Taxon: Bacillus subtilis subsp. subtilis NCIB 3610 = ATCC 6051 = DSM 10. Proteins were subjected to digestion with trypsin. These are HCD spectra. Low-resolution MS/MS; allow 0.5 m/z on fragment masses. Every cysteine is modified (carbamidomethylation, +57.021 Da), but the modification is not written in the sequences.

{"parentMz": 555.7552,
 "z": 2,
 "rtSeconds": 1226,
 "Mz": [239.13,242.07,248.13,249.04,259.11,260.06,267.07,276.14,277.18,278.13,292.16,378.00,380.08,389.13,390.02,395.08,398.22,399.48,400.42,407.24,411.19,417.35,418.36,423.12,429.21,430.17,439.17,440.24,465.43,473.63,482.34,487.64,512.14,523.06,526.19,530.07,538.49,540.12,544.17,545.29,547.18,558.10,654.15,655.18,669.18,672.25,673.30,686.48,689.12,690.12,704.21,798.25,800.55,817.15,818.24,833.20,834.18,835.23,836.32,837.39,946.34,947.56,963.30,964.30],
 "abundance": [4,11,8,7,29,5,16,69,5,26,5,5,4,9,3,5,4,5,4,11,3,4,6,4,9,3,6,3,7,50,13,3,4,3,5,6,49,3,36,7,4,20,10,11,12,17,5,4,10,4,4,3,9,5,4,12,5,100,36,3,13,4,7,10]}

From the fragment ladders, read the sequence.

For precursor m/z 555.7552 and charge 2+: neutral mass 1109.496 Da.

Stepping through the y ions from the C-terminus, beginning from water plus a proton (19.018):
y2 278.13: +259.11 = a gap that may be C(+57.02) + V, or K/Q + M (this step gives no order)
y3 407.24: +129.11 = E
y4 544.17: +136.93 = H
y5 672.25: +128.08 = K/Q
y6 835.23: +162.98 = Y
y7 963.30: +128.07 = K/Q
Last y ion to MH+: 147.20 = F

b series | from N-terminus | start H+ (1.007):
b2 276.14: +275.13 = a gap that may be C(+57.02) + D, or F + K/Q, or K/Q + M(+15.99) (this step gives no order)
b3 439.17: +163.03 = Y
b5 704.21: +265.04 = a gap that may be H + K/Q (this step gives no order)
b6 833.20: +128.99 = E
b7 964.30: +131.10 = M
Taking water and the last b ion from MH+ leaves 128.19 = K/Q

Peptide: FQYQHEMK | calculated mass: 1109.496 Da. The masses do not tell K from Q, so that choice is not read from the ladders.

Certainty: 0.99
Annotation: y(2) (278.13); y(3) (407.24); y(4) (544.17); y(5) (672.25); y(6) (835.23); y(7) (963.30); y(7)++ (482.34); b(2) (276.14); b(3) (439.17); b(5) (704.21); b(6) (833.20); b(7) (964.30); y(3)-H2O (389.13); y(4)-H2O (526.19); y(5)-H2O (654.15); y(5)-NH3 (655.18); b(2)-NH3 (259.11); a(2) (248.13); a(3) (411.19); b(7)-H2O or y(7)-NH3 (946.34); y(4) iso1 (545.29); y(5) iso1 (673.30); b(6) iso1 (834.18); y(6) iso1 (836.32)